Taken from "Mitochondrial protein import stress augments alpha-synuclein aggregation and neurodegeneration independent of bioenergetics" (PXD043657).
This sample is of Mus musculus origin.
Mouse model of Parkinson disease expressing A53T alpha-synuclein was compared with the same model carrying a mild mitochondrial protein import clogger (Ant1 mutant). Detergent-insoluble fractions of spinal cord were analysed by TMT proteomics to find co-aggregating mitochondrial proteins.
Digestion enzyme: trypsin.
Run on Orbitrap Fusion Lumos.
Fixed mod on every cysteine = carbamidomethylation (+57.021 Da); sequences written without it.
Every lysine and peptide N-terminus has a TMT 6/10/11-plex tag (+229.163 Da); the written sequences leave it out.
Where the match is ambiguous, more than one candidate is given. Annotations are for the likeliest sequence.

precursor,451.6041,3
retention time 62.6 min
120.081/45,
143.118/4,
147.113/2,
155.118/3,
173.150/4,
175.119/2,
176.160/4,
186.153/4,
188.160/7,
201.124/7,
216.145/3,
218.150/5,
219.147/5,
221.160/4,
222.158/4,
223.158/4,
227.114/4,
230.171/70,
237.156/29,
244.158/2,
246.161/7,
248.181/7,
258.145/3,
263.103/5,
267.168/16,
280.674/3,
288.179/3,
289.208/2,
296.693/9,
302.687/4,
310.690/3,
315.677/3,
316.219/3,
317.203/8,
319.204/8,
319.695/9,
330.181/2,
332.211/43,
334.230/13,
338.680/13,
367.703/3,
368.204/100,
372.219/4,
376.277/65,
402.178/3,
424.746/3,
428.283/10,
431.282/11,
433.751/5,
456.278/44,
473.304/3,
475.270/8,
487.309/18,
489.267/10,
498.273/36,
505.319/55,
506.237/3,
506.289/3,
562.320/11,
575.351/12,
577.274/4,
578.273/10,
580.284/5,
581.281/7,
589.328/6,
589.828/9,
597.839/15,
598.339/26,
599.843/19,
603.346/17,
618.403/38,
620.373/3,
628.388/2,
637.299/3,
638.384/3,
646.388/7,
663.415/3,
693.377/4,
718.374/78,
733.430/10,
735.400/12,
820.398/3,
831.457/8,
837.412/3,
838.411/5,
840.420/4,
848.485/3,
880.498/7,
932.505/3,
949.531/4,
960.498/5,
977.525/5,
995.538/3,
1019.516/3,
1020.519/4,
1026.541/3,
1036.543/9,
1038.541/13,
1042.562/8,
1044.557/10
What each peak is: 376.277 [y1 +K], 505.319 [y2 +E], 618.403 [y3 +L], 733.430 [y4 +D], 880.498 [y5 +F], 317.203 [b1 +S], 473.304 [b2 +R], 237.156 [b2(2+)], 620.373 [b3 +F], 310.690 [b3(2+)], 735.400 [b4 +D], 368.204 [b4(2+)], 848.485 [b5 +L], 424.746 [b5(2+)], 977.525 [b6 +E], 489.267 [b6(2+)], 487.309 [y2-18], 244.158 [y2-18(2+)], 456.278 [b2-17], 603.346 [b3-17], 718.374 [b4-17], 831.457 [b5-17], 960.498 [b6-17], 289.208 [a1], 949.531 [a6], 263.103 [internal-FD], 120.081 [Imm-F], 230.171 [cleaved tag]
Sequence: SRFDLEK
Chance of being right: 0.99
Elemental formula: C55[13C]8H103N13[15N]2O17
Theoretical neutral mass: 1351.7865 Da
Matched intensity: 56%
Bond coverage: 6 of 6
From protein: Calcium uniporter protein, mitochondrial (Mcu, Q3UMR5)
Organism: Mus musculus
Order taken from the database: none